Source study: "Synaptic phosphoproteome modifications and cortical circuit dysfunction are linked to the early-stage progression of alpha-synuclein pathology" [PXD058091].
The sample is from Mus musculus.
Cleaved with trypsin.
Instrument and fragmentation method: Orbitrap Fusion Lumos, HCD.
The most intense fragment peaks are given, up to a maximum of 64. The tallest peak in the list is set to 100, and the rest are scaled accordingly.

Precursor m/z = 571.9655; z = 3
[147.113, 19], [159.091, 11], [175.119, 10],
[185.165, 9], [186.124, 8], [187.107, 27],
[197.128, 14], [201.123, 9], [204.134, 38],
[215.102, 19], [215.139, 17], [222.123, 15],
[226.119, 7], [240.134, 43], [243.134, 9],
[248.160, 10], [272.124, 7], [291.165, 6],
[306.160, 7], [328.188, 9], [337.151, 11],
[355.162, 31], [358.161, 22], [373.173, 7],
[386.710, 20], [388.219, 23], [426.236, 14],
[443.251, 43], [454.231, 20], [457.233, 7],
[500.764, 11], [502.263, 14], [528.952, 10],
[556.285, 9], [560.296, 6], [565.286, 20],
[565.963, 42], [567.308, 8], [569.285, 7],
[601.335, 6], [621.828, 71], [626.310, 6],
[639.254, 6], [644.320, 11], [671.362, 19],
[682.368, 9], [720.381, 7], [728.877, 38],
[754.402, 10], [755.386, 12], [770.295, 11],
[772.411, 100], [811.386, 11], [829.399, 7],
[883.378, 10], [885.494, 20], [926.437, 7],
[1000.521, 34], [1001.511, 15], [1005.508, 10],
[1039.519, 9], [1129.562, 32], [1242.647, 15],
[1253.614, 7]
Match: EKDVLEDIPRWEGK
Confidence in the match: 0.99
Theoretical neutral mass: 1712.8733 Da
Matched intensity: 75%
Protein match: Microtubule-associated protein 2 (Map2, P20357)
Precursor neutral mass: 1712.875 Da
Residues the ladder does not order: P9-E12
Peak identities:
m/z 147.113: y1
m/z 159.091: W immonium
m/z 186.124: y2-18
m/z 187.107: y2-17
m/z 204.134: y2
m/z 215.102: int. DV
m/z 215.139: int. LE-28
m/z 240.134: b2-18
m/z 243.134: int. LE
m/z 328.188: int. DVL
m/z 355.162: b3-18
m/z 358.161: int. LED
m/z 373.173: b3
m/z 386.710: y6(2+)
m/z 443.251: y7(2+)
m/z 454.231: b4-18
m/z 457.233: int. DVLE
m/z 500.764: y8(2+)
m/z 528.952: y13(3+)
m/z 556.285: y9-18(2+)
m/z 565.286: y9(2+)
m/z 565.963: precursor-18(3+)
m/z 567.308: b5-18
m/z 569.285: int. PRWE
m/z 621.828: y10(2+)
m/z 671.362: y11(2+)
m/z 728.877: y12(2+)
m/z 754.402: y6-18
m/z 755.386: y6-17
m/z 772.411: y6
m/z 811.386: b7-18
m/z 829.399: b7
m/z 885.494: y7
m/z 1000.521: y8
m/z 1129.562: y9
m/z 1242.647: y10
Likely interfering peptide: WFKDGQELHPLETTVNPSGK (4+, m/z 571.54): y3 291.165, y4 388.219, y5 502.263, y6 601.335